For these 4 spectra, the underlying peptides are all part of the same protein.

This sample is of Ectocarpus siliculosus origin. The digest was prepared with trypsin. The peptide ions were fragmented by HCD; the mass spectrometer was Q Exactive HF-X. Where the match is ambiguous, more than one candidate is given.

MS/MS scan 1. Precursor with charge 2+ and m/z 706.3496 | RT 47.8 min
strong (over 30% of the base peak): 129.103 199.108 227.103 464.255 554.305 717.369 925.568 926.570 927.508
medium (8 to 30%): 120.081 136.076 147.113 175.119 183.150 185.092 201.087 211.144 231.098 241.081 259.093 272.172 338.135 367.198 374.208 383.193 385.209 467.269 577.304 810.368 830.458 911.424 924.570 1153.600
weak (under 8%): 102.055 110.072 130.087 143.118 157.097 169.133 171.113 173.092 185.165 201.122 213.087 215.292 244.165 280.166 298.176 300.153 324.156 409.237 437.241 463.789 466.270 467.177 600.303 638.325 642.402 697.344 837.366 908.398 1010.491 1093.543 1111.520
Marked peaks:
mz,ion
175.119,y1 +R
272.172,y2 +P
554.305,y5 +PNA
717.369,y6 +Y
830.458,y7 +L
927.508,y8 +P
464.255,y8++
1153.600,y10 +PE
577.304,y10++
259.093,b2 +EE
241.081,b2-H2O
338.135,b3-H2O
467.177,b4-H2O
102.055,a1
231.098,a2
697.344,precursor-H2O++
183.150,internal PL-CO
199.108,internal EP-CO
211.144,internal PL
227.103,internal EP
324.156,internal PEP
374.208,internal PLY
437.241,internal PEPL
600.303,internal PEPLY
136.076,Y immonium
Putative peptide: EEPEPLYPNAPR
Confidence: 0.99

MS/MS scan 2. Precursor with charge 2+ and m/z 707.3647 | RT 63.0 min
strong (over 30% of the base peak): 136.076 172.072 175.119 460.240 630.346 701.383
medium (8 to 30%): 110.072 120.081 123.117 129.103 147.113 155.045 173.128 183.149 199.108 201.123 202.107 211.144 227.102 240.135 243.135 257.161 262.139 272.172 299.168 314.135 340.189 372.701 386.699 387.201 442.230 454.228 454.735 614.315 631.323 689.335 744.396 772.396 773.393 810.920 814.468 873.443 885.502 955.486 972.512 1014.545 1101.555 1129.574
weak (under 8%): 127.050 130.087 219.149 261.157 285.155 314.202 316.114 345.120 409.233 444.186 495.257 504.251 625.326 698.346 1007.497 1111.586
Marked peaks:
mz,ion
147.113,y1 +K
262.139,y2 +D
460.240,y4 +PT
630.346,y6 +GL
701.383,y7 +A
814.468,y8 +L
885.502,y9 +A
1014.545,y10 +Q[Deamidated]
1129.574,y11 +D
172.072,b2 +GN
285.155,b3 +I
129.103,y1-H2O
130.087,y1-NH3
442.230,y4-H2O
155.045,b2-NH3
257.161,a3
314.135,internal PTD
316.114,internal DQ[Deamidated]A
Putative peptide: GNIDQ[Deamidated]ALAGLPTDK
Confidence: 0.99

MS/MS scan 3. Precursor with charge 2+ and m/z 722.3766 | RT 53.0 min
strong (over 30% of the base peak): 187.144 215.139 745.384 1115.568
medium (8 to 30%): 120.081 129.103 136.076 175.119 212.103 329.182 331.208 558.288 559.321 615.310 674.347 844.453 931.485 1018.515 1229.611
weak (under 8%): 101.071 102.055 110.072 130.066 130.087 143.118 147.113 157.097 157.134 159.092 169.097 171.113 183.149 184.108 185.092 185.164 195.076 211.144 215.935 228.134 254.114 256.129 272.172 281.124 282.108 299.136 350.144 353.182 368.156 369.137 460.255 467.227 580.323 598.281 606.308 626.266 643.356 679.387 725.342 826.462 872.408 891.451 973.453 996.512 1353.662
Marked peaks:
mz,ion
175.119,y1 +R
331.208,y3 +GV
460.255,y4 +E
559.321,y5 +V
674.347,y6 +D
745.384,y7 +A
844.453,y8 +V
931.485,y9 +S
1018.515,y10 +S
1115.568,y11 +P
558.288,y11++
1229.611,y12 +N
615.310,y12++
215.139,b2 +TI
329.182,b3 +N
606.308,y12-H2O++
187.144,a2
129.103,internal GV-CO
143.118,internal VA-CO
157.097,internal GV
171.113,internal VA
184.108,internal NP-CO
185.092,internal PS
212.103,internal NP
228.134,internal IN
281.124,internal NPS-H2O
299.136,internal NPS
102.055,E immonium
Putative peptide: TINPSSVADVEGVR
Confidence: 0.99

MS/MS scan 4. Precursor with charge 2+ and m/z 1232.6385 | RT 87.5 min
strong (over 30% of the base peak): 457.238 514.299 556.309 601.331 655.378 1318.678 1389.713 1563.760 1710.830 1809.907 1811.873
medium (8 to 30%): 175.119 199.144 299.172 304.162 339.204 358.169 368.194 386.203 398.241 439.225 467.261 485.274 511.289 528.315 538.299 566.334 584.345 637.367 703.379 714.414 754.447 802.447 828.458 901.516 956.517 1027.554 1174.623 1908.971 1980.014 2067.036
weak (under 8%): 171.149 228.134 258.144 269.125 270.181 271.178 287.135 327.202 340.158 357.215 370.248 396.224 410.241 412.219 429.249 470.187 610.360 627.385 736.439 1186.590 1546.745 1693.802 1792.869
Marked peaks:
mz,ion
175.119,y1 +R
304.162,y2 +E
514.299,y4 +PI
601.331,y5 +S
714.414,y6 +L
828.458,y7 +N
956.517,y8 +Q
1027.554,y9 +A
1174.623,y10 +F
1318.678,y12 +SG
1389.713,y13 +A
1563.760,y14 +C[Propionamide]
1710.830,y15 +F
1809.907,y16 +V
1908.971,y17 +V
1980.014,y18 +A
2067.036,y19 +S
199.144,b2 +VV
270.181,b3 +A
327.202,b4 +G
398.241,b5 +A
485.274,b6 +S
556.309,b7 +A
655.378,b8 +V
754.447,b9 +V
901.516,b10 +F
287.135,y2-NH3
1546.745,y14-NH3
1693.802,y15-NH3
1792.869,y16-NH3
467.261,b6-H2O
538.299,b7-H2O
637.367,b8-H2O
736.439,b9-H2O
171.149,a2
370.248,a5
528.315,a7
627.385,a8
228.134,internal NL
258.144,internal SAV
299.172,internal VAGA
357.215,internal SAVV
412.219,internal NLSP
Putative peptide: VVAGASAVVFC[Propionamide]ASGFAQNLSPIER
Confidence: 0.90

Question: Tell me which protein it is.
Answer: NAD(P)-binding domain-containing protein (Esi_0120_0054, D7FIH3).

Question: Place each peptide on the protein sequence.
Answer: VVAGASAVVFCASGFAQNLSPIER (651-674), TINPSSVADVEGVR (682-695), EEPEPLYPNAPR (736-747), GNIDQALAGLPTDK (876-889).

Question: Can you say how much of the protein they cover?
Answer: They cover 64 of 928 residues (7%).